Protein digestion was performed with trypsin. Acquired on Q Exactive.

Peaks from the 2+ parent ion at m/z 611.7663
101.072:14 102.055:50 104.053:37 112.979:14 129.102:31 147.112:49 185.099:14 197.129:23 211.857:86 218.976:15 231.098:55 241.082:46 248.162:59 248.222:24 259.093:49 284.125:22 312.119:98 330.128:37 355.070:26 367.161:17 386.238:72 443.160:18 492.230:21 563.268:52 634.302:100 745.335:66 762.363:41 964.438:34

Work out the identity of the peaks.
147.112 y1; 248.162 y2; 492.230 y4; 563.268 y5; 634.302 y6; 762.363 y7; 964.438 y9; 259.093 b2; 330.128 b3; 129.102 y1-H2O; 745.335 y7-NH3; 241.082 b2-H2O; 312.119 b3-H2O; 443.160 b4-H2O; 102.055 a1; 231.098 a2; 101.072 imm. Q; 104.053 imm. M

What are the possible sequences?
1. EEAMQAADETK (secure)

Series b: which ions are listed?
b2 and b3.

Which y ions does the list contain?
y1, y2, y4, y5, y6, y7 and y9.